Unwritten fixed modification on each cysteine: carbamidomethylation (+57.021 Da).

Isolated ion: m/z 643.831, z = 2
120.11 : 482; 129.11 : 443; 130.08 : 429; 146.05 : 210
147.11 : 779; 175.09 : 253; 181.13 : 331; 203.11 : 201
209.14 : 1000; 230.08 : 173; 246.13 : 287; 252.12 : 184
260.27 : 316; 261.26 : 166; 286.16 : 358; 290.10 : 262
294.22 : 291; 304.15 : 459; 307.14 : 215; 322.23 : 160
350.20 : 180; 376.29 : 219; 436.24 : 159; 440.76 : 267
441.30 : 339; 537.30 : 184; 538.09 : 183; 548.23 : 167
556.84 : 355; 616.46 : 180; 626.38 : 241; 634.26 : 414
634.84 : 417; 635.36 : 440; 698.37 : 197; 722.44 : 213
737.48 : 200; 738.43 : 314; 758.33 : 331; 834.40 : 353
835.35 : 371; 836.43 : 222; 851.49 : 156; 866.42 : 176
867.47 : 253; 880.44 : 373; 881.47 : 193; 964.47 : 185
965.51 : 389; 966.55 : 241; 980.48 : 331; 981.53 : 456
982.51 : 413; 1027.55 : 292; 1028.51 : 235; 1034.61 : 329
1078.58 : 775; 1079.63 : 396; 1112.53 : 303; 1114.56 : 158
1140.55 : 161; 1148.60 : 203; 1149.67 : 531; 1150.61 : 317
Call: HALNESNNFLK
P(correct): 99%
Modified residues: none; Matched intensity: 51%; Species: Nitrosopumilus maritimus
Annotated peaks:
imm(F): 120.11
y1-H2O: 129.11
y1: 147.11
a2: 181.13
b2: 209.14
y2: 260.27
a3: 294.22
b3-H2O: 304.15
b3: 322.23
b4: 436.24
b8++: 440.76
a5: 537.30
b5-NH3: 548.23
precursor-H2O++: 634.84
y5: 635.36
y6: 722.44
y7: 851.49
b8: 880.44
b8 isotope: 881.47
y8: 965.51
y8 isotope: 966.55
b9: 1027.55
b9 isotope: 1028.51
y9: 1078.58
y9 isotope: 1079.63
b10: 1140.55
y10: 1149.67
y10 isotope: 1150.61

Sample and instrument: Sample from Nitrosopumilus maritimus SCM1. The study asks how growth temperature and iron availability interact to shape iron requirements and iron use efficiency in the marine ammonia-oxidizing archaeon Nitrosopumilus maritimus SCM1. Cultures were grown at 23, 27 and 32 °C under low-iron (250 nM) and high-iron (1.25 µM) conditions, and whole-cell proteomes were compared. Sample conditions: strain: SCM1; material: whole cells; medium: trace metal clean medium with 1 mM ammonia. The digest was prepared with trypsin. What were the spectra measured on? Orbitrap Fusion. The fragment scans are low resolution (about ±0.5 m/z).